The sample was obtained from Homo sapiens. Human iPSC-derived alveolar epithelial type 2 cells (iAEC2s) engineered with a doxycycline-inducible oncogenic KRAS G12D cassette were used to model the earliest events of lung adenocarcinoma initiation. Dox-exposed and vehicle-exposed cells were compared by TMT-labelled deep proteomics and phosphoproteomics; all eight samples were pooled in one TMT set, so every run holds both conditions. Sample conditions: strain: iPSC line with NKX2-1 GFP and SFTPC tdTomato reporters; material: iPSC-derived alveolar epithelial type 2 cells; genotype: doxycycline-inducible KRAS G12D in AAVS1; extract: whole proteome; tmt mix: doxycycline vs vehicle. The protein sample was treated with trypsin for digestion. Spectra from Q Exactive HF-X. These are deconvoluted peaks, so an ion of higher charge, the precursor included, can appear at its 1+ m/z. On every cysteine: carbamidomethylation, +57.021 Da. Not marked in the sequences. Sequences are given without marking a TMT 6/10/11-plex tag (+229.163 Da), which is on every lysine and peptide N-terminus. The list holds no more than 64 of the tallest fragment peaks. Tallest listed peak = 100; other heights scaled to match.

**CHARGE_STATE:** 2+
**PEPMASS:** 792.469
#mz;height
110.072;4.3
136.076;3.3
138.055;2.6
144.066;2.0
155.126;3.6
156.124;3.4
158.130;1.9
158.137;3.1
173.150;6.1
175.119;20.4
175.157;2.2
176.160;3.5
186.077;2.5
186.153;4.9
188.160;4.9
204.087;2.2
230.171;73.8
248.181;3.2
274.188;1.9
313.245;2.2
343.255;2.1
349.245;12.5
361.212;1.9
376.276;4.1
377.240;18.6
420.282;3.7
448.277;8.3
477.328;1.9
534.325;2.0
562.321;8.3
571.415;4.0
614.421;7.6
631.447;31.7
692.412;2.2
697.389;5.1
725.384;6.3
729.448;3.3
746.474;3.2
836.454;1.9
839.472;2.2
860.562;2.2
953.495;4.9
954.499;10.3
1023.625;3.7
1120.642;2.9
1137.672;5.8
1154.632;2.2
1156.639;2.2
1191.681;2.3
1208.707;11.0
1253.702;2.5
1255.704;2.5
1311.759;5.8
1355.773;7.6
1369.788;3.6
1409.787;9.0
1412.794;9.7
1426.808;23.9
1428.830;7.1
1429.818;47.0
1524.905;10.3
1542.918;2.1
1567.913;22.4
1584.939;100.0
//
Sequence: FANYIDKVR (prob. 99%)
Modified residues: only the fixed ones
Calculated monoisotopic mass: 1582.9237 Da
Intensity explained: 37%
Bond coverage: 8 of 8
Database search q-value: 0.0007
Protein: Vimentin (VIM, P08670)
Residues whose order the peaks leave open: none
Peak annotations:
y1: 175.119
y2: 274.188
y3: 631.447
y4: 746.474
b1: 377.240
b2: 448.277
b3: 562.321
b4: 725.384
b6: 953.495
y3-NH3: 614.421
y4-NH3: 729.448
a1: 349.245
a2: 420.282
a3: 534.325
a4: 697.389
immonium Y: 136.076
cleaved tag: 230.171